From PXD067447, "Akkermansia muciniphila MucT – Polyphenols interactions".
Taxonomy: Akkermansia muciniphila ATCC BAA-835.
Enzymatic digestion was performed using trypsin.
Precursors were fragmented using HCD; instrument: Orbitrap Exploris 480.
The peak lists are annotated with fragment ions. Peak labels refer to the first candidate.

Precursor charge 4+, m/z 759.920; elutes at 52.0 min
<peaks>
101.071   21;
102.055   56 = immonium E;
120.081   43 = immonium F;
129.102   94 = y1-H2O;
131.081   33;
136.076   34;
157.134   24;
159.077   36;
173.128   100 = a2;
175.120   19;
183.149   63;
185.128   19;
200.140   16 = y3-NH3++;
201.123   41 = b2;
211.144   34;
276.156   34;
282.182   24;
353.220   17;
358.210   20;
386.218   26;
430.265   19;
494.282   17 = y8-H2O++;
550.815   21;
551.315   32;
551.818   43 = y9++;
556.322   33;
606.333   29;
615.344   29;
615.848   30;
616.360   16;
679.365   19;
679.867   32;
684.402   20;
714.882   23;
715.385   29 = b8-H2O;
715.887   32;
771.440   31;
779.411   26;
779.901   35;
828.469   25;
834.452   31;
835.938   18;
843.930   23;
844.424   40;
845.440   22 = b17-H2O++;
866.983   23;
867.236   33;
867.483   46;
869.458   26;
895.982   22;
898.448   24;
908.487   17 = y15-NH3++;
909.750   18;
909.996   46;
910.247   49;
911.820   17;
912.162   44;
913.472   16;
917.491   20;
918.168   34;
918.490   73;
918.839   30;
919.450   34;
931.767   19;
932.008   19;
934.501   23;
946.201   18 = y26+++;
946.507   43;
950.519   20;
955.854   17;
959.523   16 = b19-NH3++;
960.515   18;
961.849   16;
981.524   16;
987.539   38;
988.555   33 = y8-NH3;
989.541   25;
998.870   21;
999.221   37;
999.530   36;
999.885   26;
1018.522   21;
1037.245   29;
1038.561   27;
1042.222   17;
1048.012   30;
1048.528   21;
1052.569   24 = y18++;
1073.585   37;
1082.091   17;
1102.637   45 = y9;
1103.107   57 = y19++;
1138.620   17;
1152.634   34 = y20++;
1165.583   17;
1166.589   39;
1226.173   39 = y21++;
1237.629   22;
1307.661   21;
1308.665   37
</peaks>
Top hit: SISAGGIFVTSAIAREFNIPFLEAERLK
How sure: 0.60
Next best: none of these (0.40)
Precursor neutral mass: 3035.651 Da